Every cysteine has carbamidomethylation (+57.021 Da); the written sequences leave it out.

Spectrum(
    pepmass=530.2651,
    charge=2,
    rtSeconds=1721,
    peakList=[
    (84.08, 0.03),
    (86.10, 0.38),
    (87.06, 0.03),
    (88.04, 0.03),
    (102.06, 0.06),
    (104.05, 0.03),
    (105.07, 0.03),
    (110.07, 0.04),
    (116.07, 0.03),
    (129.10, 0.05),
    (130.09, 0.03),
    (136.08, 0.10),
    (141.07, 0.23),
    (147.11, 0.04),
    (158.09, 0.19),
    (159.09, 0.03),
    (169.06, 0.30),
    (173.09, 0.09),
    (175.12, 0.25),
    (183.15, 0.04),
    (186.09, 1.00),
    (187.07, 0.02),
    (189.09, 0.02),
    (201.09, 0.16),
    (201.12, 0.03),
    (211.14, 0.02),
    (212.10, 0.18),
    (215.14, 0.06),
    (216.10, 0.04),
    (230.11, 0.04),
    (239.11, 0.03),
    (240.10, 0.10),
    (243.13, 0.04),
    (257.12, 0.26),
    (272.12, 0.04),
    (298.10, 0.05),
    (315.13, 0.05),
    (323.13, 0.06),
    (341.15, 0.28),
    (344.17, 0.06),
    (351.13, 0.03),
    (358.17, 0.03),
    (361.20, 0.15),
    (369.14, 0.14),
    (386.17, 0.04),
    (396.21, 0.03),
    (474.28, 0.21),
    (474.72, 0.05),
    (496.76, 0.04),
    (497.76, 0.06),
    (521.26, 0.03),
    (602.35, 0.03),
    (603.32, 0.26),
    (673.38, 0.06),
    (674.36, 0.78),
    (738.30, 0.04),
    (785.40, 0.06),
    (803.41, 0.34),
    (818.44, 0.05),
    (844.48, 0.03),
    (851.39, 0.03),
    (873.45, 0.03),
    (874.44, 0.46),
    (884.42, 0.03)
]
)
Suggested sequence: ANAEAQ[+0.9840]LWR
Estimated probability: 0.99
Modified residues: deamidation on Q6
Elemental formula: C46H70N14O15
Calculated monoisotopic mass: 1058.5145 Da
Precursor mass error: +1.1 ppm
Explained intensity: 74%
Protein's organism: Psylliodes chrysocephalus
Measured neutral mass: 1058.516 Da
Peak assignments:
175.12 → y1+
361.20 → y2+
474.28 → y3+
603.32 → y4+
674.36 → y5+
803.41 → y6+
874.44 → y7+
186.09 → b2+
257.12 → b3+
386.17 → b4+
344.17 → y2-NH3+
785.40 → y6-H2O+
169.06 → b2-NH3+
239.11 → b3-H2O+
240.10 → b3-NH3+
369.14 → b4-NH3+
158.09 → a2+
521.26 → parent-H2O++
173.09 → int. AE-CO
201.09 → int. AE
215.14 → int. Q[+0.9840]L-CO
243.13 → int. Q[+0.9840]L
272.12 → int. AEA
315.13 → int. NAE
86.10 → imm L/I
87.06 → imm N
102.06 → imm E
159.09 → imm W

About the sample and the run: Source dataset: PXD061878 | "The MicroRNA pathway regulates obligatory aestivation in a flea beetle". Source species: Psylliodes chrysocephalus. The sample: material: whole body, adult females (pool of 4). Proteins were cut into peptides with trypsin. The fragmentation method was HCD, and the measurements were made on Q Exactive.